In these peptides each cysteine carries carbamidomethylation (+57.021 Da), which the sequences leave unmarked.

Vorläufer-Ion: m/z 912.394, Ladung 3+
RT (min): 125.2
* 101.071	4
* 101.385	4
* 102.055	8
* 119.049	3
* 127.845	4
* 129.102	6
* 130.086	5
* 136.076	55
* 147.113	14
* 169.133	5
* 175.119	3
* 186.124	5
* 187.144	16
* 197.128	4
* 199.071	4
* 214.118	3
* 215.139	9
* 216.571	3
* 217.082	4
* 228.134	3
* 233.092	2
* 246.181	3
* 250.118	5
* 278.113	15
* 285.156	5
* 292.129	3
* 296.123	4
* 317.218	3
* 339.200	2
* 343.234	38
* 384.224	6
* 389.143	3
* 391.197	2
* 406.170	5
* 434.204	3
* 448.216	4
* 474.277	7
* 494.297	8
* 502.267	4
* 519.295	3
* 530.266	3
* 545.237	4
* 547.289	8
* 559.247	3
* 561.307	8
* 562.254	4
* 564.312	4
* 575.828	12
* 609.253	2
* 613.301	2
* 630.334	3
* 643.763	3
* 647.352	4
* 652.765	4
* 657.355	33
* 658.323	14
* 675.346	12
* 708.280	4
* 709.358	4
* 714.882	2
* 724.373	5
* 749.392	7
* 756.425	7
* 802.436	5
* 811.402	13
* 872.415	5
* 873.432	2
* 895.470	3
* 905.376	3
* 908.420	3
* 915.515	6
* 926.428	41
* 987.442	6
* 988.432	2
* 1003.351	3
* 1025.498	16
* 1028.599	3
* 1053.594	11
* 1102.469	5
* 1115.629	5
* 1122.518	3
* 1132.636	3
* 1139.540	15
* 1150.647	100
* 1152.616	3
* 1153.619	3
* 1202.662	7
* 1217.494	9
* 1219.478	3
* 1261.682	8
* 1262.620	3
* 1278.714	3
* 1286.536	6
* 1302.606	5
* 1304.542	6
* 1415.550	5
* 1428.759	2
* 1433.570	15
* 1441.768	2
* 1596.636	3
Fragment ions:
147.11: y1 +K
246.18: y2 +V
343.23: y3 +P
474.28: y4 +M
561.31: y5 +S
724.37: y6 +Y
811.40: y7 +S
926.43: y8 +D
1025.50: y9 +V
1139.54: y10 +N
1302.61: y11 +Y
215.14: b2 +TL
709.36: b6
872.42: b7 +Y
987.44: b8 +D
1102.47: b9 +D
1217.49: b10 +D
609.25: b10^2+
652.77: b11^2+ +S
1433.57: b12 +E
1596.64: b13 +Y
905.38: b15^2+ +NV
129.10: y1-18
130.09: y1-17
908.42: y8-18
1122.52: y10-17
197.13: b2-18
643.76: b11-18^2+
1415.55: b12-18
708.28: b12-18^2+
187.14: a2
186.12: internal NV-28
199.07: internal SE-18
214.12: internal NV
217.08: internal SE
250.12: internal YN-28
278.11: internal YN
102.06: immonium E
136.08: immonium Y
Candidates, best first:
#1 TLLDHEYDDDSEYNVDSYSMPVK (99%)
Intensity explained: 49%; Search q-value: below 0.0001; From protein: Clavesin-2 (CLVS2, Q5SYC1); Location: 264-286; Protein's organism: Homo sapiens

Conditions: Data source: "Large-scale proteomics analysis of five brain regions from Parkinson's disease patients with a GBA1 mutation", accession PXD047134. The sample was prepared from Homo sapiens. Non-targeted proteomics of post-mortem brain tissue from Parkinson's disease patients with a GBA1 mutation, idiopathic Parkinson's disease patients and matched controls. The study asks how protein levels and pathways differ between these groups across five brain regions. Recorded for this sample: material: brain tissue; clinical group: idiopathic Parkinson's disease. Proteolysis: trypsin. Acquired on Q Exactive HF with HCD.